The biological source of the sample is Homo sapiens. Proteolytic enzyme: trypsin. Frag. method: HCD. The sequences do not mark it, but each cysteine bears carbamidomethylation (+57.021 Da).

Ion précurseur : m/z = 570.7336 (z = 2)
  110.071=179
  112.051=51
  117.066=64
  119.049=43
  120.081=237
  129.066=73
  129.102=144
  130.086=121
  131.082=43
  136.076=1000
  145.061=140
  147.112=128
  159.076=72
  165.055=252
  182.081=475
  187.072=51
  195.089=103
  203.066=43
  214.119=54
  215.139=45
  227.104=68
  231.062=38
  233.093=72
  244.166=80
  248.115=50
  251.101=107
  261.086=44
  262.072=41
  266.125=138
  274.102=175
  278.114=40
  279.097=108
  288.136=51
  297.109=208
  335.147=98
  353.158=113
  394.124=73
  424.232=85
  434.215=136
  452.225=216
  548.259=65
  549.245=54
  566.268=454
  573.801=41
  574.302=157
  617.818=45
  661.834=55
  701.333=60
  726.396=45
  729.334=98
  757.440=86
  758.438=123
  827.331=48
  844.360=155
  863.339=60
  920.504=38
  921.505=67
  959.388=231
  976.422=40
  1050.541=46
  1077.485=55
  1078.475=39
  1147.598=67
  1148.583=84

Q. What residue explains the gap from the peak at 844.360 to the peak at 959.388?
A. A residue mass of 115.027, that of aspartate (D), matches the observed gap of 115.028.

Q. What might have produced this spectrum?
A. HGASVNYDDY
Match confidence: high
Could also be: n/a

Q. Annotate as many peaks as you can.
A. 110.071 [imm H], 129.066 [internal GA], 131.082 [internal AS-CO], 136.076 [imm Y], 159.076 [internal AS], 182.081 [y(1)], 195.089 [b(2)], 203.066 [internal DD-CO], 214.119 [internal VN], 231.062 [internal DD], 248.115 [b(3)-H2O], 266.125 [b(3)], 278.114 [internal NY], 279.097 [y(2)-H2O], 297.109 [y(2)], 335.147 [b(4)-H2O], 353.158 [b(4)], 394.124 [y(3)-H2O], 424.232 [a(5)], 434.215 [b(5)-H2O], 452.225 [b(5)], 548.259 [b(6)-H2O], 549.245 [b(6)-NH3], 566.268 [b(6)], 701.333 [a(7)], 729.334 [b(7)], 827.331 [b(8)-NH3], 844.360 [b(8)], 959.388 [b(9)]

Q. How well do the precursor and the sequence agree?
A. Error +0.6 ppm vs. calculated m/z 570.7333.

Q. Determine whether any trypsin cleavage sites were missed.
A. No missed cleavages.

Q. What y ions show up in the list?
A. y1 and y2.

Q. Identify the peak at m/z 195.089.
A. The signal at m/z 195.089 is annotated b(2): the first 2 residues (HG), charge 1+.